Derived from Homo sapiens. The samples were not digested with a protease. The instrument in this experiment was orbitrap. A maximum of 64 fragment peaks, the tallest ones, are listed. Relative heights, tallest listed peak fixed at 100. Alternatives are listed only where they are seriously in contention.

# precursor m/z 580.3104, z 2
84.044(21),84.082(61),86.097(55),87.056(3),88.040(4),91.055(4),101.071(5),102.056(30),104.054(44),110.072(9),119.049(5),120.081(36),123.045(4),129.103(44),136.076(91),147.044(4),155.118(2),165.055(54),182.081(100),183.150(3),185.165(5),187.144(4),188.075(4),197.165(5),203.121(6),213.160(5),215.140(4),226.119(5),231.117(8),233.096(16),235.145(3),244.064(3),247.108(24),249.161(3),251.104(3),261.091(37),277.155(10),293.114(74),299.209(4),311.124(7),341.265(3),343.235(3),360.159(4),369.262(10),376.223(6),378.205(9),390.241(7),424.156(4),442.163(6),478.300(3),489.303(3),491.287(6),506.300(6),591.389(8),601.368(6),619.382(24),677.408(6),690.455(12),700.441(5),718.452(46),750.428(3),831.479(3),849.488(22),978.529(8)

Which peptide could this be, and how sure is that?
KTLYLVMEY
Conf.: 99%
Other possibilities: n/a

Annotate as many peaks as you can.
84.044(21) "immonium E-H2O",84.082(61) "immonium K-NH3",86.097(55) "immonium L/I",87.056(3) "none",88.040(4) "none",91.055(4) "none",101.071(5) "none",102.056(30) "immonium E",104.054(44) "immonium M",110.072(9) "none",119.049(5) "none",120.081(36) "none",123.045(4) "none",129.103(44) "none",136.076(91) "immonium Y",147.044(4) "none",155.118(2) "none",165.055(54) "none",182.081(100) "y_1+",183.150(3) "none",185.165(5) "LV-CO internal",187.144(4) "TL-CO internal",188.075(4) "none",197.165(5) "none",203.121(6) "VM-CO internal",213.160(5) "LV internal",215.140(4) "TL internal",226.119(5) "none",231.117(8) "VM internal",233.096(16) "ME-CO internal",235.145(3) "none",244.064(3) "none",247.108(24) "none",249.161(3) "LY-CO internal",251.104(3) "none",261.091(37) "ME internal",277.155(10) "LY internal",293.114(74) "y_2-H2O+",299.209(4) "none",311.124(7) "y_2+",341.265(3) "none",343.235(3) "b_3+",360.159(4) "VME internal",369.262(10) "none",376.223(6) "YLV internal",378.205(9) "TLY internal",390.241(7) "LYL internal",424.156(4) "y_3-H2O+",442.163(6) "y_3+",478.300(3) "a_4+",489.303(3) "none",491.287(6) "TLYL internal",506.300(6) "b_4+",591.389(8) "a_5+",601.368(6) "b_5-H2O+",619.382(24) "b_5+",677.408(6) "none",690.455(12) "a_6+",700.441(5) "b_6-H2O+",718.452(46) "b_6+",750.428(3) "none",831.479(3) "b_7-H2O+",849.488(22) "b_7+",978.529(8) "b_8+"

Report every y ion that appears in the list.
y1, y2 and y3.

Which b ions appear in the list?
b3, b4, b5, b6, b7 and b8.

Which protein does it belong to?
Serine/threonine-protein kinase MARK1 (MARK1, Q9P0L2), residues 130 to 138; the same sequence is also encoded elsewhere (other genes: 2).